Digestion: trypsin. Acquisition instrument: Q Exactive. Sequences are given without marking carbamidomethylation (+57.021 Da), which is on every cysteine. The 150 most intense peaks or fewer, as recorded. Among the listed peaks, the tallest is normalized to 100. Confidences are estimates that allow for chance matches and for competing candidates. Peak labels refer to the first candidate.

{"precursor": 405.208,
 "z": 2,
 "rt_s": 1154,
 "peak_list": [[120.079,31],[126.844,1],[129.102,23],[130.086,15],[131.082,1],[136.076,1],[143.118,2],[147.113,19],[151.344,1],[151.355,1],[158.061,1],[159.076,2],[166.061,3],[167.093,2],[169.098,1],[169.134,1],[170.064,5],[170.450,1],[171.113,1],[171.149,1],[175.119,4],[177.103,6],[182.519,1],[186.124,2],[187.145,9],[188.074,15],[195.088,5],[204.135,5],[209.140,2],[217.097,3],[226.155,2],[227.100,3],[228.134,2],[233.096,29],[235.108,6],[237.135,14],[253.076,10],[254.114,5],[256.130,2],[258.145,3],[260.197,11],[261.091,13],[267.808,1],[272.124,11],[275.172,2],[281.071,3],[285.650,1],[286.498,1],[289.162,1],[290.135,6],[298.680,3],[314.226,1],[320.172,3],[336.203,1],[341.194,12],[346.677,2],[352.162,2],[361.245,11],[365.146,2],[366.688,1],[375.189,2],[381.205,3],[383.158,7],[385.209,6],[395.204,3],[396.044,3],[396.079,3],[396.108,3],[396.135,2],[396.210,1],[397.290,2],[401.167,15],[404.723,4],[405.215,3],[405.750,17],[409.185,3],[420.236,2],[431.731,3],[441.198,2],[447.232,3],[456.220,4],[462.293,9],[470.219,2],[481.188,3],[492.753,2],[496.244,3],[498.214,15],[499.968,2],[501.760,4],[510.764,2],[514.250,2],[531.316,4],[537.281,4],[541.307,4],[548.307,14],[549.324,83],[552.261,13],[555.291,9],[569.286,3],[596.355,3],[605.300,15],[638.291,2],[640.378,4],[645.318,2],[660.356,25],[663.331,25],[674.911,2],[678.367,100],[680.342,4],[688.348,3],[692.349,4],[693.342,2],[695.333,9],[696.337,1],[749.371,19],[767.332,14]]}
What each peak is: 147.113 (y1), 260.197 (y2), 361.245 (y3), 462.293 (y4), 549.324 (y5), 678.367 (y6), 261.091 (b2), 129.102 (y1-H2O), 130.086 (y1-NH3), 531.316 (y5-H2O), 660.356 (y6-H2O), 233.096 (a2), 272.124 (int(STT-H2O)), 290.135 (int(STT))
Candidates: {"MESTTIK": 0.99}
PTMs: none
Elemental formula: C33H60N8O13S
Matched intensity: 43%
Backbone bonds with an ion: 6 of 6
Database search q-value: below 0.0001
Neutral mass: 808.401 Da
Order not shown by the fragments: none
Looks chimeric with: VHM[+15.9949]NVGTIGHVDHGK, 4+, precursor 404.95. Ions: 204.135 (y2), 237.135 (b2), 341.194 (y3), 456.220 (y4), 498.214 (b4), 555.291 (y5), 692.349 (y6), 749.371 (y7)